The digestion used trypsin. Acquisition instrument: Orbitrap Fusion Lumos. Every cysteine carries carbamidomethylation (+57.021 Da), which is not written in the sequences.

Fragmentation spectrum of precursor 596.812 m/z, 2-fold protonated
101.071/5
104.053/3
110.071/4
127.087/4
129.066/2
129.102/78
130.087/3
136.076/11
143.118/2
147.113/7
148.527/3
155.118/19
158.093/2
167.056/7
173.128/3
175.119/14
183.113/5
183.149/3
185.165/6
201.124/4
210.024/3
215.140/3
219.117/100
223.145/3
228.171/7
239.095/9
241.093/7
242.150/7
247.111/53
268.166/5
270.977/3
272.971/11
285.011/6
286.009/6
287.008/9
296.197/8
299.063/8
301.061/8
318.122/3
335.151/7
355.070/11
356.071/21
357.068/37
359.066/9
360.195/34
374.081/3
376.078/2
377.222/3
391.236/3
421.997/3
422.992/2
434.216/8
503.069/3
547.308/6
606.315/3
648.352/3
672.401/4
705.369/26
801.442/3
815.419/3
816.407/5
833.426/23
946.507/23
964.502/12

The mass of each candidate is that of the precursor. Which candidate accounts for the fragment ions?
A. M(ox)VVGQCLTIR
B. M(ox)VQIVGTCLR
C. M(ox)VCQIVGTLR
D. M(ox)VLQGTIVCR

(D)
Matched b and y fragment ions: 3 for A, 5 for B, 3 for C and 10 for D.

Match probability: 0.99
Peak assignments:
175.12 → y1
335.15 → y2
434.22 → y3
547.31 → y4
648.35 → y5
705.37 → y6
833.43 → y7
946.51 → y8
247.11 → b2
360.20 → b3
158.09 → y1-NH3
318.12 → y2-NH3
815.42 → y7-H2O
816.41 → y7-NH3
183.11 → b2-CH4SO
296.20 → b3-CH4SO
219.12 → a2
215.14 → internal TI
242.15 → internal LQ
101.07 → imm. Q
104.05 → imm. M